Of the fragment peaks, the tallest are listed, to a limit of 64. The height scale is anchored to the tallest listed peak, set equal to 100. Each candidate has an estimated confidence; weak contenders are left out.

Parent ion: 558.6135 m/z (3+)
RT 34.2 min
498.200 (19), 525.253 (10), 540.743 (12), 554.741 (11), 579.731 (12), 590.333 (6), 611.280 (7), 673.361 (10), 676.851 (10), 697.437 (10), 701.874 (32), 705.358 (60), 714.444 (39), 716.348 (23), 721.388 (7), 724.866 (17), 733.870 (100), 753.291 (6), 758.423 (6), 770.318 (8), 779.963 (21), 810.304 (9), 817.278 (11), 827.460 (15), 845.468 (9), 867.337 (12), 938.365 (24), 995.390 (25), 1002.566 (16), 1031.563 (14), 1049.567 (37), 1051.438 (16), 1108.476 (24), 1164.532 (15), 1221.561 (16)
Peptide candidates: {"YTGGM[+15.9949]VPDVNQIIVK, carrying an aluminium ion in place of three protons (+23.958 Da) at an undetermined site": "about even"}
Precursor neutral mass: 1672.819 Da
Peaks accounted for: {"705.358": "y_13(2+)", "714.444": "y_6", "1049.567": "y_9", "1031.563": "y_9-H2O", "676.851": "y_12(2+)", "697.437": "y_6-NH3", "673.361": "y_13-CH4SO(2+)"}

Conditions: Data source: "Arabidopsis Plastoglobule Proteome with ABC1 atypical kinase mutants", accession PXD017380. The sample comes from Arabidopsis thaliana. Sample conditions: strain: Col-0; time: 2.5 weeks growth; medium: soil, 16 hour photoperiod. Digestion: trypsin. MS instrument: Q Exactive.